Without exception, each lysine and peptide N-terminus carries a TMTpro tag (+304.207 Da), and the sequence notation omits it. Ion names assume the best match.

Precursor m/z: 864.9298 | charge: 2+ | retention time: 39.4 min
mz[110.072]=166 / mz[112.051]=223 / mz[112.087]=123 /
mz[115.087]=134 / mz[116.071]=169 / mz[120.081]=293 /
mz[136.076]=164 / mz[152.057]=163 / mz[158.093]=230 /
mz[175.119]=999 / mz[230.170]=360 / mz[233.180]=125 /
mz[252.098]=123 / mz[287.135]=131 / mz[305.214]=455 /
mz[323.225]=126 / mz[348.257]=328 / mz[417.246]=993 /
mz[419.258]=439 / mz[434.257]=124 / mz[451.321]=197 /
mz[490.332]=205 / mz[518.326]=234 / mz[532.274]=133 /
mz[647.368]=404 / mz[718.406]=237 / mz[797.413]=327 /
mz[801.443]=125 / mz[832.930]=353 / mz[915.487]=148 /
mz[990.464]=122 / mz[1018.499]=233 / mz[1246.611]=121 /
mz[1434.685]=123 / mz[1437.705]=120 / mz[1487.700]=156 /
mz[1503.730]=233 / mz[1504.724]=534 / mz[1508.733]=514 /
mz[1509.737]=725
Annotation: {"y1": 175.119, "y3": 417.246, "y4": 532.274, "b1": 419.258, "b2": 518.326, "b3": 647.368, "b4": 718.406, "y1-NH3": 158.093, "y2-NH3": 287.135, "y9-CH4SO": 1018.499, "y11-CH4SO": 1246.611, "b5-CH4SO": 801.443, "b6-CH4SO": 915.487, "a2": 490.332, "prec-CH4SO^2": 832.930, "imm(R-NH3)": 112.087, "imm(F)": 120.081, "whole tag": 305.214}
Best hit: NVEAM[Oxidation]NFADIER
Confidence: 99%
Calculated monoisotopic mass: 1727.8473 Da; Intensity explained: 53%; Bond coverage: 7 of 11; Protein: Dihydrolipoyllysine-residue succinyltransferase component of 2-oxoglutarate dehydrogenase complex, mitochondrial (DLST, P36957); Organism: Homo sapiens; Measured neutral mass: 1727.845 Da; Order not shown by the fragments: M5-A8, I10-E11

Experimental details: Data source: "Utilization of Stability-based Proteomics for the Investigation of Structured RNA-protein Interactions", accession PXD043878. The sample was taken from Homo sapiens. Sample details: strain: LNCaP; material: nuclear lysate. Protease: trypsin. Data were collected with HCD fragmentation on Orbitrap Exploris 480.